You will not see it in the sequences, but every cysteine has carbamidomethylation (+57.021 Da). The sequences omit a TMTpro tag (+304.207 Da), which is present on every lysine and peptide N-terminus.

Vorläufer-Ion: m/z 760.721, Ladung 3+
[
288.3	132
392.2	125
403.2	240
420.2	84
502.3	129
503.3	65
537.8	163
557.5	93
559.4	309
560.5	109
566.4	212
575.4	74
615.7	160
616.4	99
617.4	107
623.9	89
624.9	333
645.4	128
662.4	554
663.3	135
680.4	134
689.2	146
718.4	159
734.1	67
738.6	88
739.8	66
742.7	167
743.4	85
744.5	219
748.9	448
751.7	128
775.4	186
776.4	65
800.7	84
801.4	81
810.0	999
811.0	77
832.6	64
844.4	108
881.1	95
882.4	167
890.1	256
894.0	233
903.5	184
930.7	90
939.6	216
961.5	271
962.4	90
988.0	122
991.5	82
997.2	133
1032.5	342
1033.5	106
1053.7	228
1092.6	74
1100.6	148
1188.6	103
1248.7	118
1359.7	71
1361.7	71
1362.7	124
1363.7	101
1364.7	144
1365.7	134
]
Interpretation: SPQTN[Deamidated]GTTGVEQICVDIR, probability 85%
PTMs: deamidation on N5 | Molecular formula: C88[13C]7H159N25[15N]2O35S | Theoretical neutral mass: 2279.1388 Da | Intensity explained: 61% | Bond coverage: 14 of 17 | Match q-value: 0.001 | Taxon: Homo sapiens | Observed mass: 2279.141 Da
Annotated peaks:
288.3 y(2)
392.2 b(1)
403.2 y(3)
502.3 y(4)
557.5 y(9)-H2O^2
566.4 y(9)^2 or b(9)-H2O^2
575.4 b(9)^2
617.4 b(3)
624.9 b(10)^2
645.4 y(11)^2
662.4 y(5)
663.3 y(5)+i
680.4 b(11)-H2O^2
718.4 b(4)
744.5 b(12)-H2O^2
775.4 y(6)
776.4 y(6)+i
810.0 b(13)^2
832.6 y(15)^2
881.1 b(14)-H2O^2
890.1 b(14)^2
903.5 y(7)
930.7 b(15)-H2O^2
939.6 b(15)^2
988.0 b(16)-H2O^2
991.5 b(7)
997.2 b(16)^2
1032.5 y(8)
1033.5 y(8)+i
1053.7 b(17)^2
1092.6 b(8)
1188.6 y(10)
1248.7 b(10)
1359.7 b(11)-H2O

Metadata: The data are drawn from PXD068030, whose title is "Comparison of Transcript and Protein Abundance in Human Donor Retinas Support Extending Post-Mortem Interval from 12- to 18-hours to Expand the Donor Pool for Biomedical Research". The sample was taken from Homo sapiens. Retina punches were lysed in SDS/TEAB by bead beating and sonication, then S-Trap trypsin digested and TMTpro 16-plex labelled. The mixture was split into 20 online high-pH fractions, then run on low-pH 140-min RP LC on an Orbitrap Eclipse with SPS-MS3. Sample details: material: retina (macular punch inferior to fovea); mixed in multiplex: post-mortem interval 12 h and 18 h, 7 donors; fraction: high pH fraction 20% acetonitrile. Proteins were proteolysed with trypsin. The spectra come from Orbitrap Eclipse, and fragmentation was by CID. The fragment scans are low resolution (about ±0.5 m/z).